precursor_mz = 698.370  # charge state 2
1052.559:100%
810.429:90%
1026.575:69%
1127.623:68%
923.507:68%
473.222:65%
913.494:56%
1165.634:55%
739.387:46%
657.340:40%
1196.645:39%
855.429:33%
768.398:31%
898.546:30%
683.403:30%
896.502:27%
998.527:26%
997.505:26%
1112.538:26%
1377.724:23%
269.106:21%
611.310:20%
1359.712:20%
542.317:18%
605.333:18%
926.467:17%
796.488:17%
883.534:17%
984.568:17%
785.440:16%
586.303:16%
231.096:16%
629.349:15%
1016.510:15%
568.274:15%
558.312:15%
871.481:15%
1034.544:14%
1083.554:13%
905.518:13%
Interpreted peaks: 269.106 y2, 611.310 y5, 739.387 y6, 810.429 y7, 923.507 y8, 1052.559 y9, 1165.634 y10, 231.096 b2, 473.222 b4, 586.303 b5, 657.340 b6, 785.440 b7, 913.494 b8, 1026.575 b9, 1127.623 b10, 905.518 y8-H2O, 1034.544 y9-H2O, 768.398 b7-NH3, 1196.645 b11-H2O, 558.312 a5, 629.349 a6
Best hit: TEIELAKQITSY, probability 99%
Modified residues: none; Molecular formula: C62H102N14O22; Calculated monoisotopic mass: 1394.7293 Da; Bonds covered: 9 of 11; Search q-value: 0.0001; Protein match: T-complex protein 1 subunit theta (CCT8, P50990); Species: Homo sapiens; Residues whose order the peaks leave open: T1-E2, S11-Y12

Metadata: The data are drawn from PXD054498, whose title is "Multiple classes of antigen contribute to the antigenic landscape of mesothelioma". Taxon: Homo sapiens. These are peptides measured without any protease digest. The measurements were made on Bruker Daltonics timsTOF series.